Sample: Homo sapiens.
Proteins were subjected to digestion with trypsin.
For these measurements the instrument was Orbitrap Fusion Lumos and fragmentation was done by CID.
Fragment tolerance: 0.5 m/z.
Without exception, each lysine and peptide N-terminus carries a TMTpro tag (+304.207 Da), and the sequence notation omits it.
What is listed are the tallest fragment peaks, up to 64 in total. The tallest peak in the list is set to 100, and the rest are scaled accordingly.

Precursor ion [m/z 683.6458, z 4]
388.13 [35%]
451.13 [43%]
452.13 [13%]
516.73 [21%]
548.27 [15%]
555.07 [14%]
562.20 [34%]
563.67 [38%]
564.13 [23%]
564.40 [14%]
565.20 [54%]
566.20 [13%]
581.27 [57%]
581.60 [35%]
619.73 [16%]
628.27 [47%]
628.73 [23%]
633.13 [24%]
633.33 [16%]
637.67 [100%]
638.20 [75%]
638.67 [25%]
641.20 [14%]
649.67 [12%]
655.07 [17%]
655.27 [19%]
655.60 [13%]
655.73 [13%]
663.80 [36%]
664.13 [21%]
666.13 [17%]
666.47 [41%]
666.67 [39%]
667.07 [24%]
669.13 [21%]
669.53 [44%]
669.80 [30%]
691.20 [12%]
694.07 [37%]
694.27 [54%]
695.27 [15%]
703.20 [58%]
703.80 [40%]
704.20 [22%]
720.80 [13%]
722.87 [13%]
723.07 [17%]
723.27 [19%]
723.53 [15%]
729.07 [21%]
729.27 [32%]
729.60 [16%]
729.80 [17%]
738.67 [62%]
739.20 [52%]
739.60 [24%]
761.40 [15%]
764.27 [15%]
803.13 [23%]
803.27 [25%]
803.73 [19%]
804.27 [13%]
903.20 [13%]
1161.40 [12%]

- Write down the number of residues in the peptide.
  15 amino acid residues.

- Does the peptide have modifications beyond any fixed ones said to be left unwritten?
  Modifications to report: none.

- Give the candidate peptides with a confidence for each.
  LIQLMEEIMAEKENK
Est. probability: 99%

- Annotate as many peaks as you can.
  451.13  y(1)
452.13  y(1) iso1
548.27  y(2)-NH3
565.20  y(2)
566.20  y(2) iso1
581.27  b(7)++
628.27  y(5)++
637.67  b(8)++
641.20  b(3)-H2O
663.80  y(6)++
694.27  y(3)
695.27  y(3) iso1
703.20  b(9)++
729.27  y(7)++
738.67  b(10)++
803.27  b(11)++
1161.40  b(7)

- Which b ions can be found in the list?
  b7, b8, b9, b10 and b11.

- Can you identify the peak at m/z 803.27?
  m/z 803.27 = b(11)++; the first 11 residues (LIQLMEEIMAE), charge 2+.